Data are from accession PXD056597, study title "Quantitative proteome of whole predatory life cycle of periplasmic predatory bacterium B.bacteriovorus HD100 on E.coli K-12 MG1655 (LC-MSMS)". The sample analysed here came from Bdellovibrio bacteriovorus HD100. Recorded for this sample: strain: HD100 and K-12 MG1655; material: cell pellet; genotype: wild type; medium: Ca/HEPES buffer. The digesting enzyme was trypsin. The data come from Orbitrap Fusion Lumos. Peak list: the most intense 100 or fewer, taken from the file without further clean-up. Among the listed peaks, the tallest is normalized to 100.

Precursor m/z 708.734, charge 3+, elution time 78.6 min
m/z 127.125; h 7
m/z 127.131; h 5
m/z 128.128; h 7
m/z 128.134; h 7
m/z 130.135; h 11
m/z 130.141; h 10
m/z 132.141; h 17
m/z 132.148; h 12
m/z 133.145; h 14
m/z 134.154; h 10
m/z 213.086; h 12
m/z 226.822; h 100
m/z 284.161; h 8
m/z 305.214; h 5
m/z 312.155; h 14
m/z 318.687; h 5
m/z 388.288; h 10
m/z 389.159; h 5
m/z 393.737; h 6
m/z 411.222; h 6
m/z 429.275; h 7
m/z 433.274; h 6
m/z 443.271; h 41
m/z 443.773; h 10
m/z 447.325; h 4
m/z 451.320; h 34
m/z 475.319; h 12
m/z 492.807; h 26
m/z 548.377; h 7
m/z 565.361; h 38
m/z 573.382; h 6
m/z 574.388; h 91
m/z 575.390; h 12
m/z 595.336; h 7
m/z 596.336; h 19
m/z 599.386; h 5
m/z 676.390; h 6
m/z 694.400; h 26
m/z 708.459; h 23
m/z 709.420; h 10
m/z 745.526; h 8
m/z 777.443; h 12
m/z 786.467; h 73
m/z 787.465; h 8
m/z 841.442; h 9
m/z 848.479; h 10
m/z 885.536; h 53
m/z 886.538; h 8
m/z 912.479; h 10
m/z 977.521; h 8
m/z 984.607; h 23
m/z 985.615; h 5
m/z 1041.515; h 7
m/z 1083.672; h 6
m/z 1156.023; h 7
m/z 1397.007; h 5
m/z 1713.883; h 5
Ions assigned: {"127.125": "reporter ion", "127.131": "reporter ion", "128.128": "reporter ion", "128.134": "reporter ion", "130.135": "reporter ion", "130.141": "reporter ion", "132.141": "reporter ion", "132.148": "reporter ion", "133.145": "reporter ion", "134.154": "reporter ion", "213.086": "int PD", "305.214": "tag ion", "312.155": "int VPD", "411.222": "int VPDV", "447.325": "a2", "451.320": "y1", "475.319": "b2", "565.361": "y2", "574.388": "b3", "575.390": "b3 M+1", "676.390": "y3-H2O", "694.400": "y3", "777.443": "y4-CH4SO", "786.467": "b5", "787.465": "b5 M+1", "841.442": "y4", "848.479": "y5-CH4SO", "885.536": "b6", "886.538": "b6 M+1", "912.479": "y5", "977.521": "y6-CH4SO", "984.607": "b7", "985.615": "b7 M+1", "1041.515": "y6", "1083.672": "b8"}
Sequence: (+304.21)-GLVPDVVVEAM(+15.99)ENK(+304.21)
Match confidence: very high, 99%
Share of listed intensity explained: 64%; Bonds covered: 11 of 13; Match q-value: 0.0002; Source protein: Phosphopantetheine adenylyltransferase (coaD, Q6MQ60); Protein positions: 144-157; Measured neutral mass: 2123.180 Da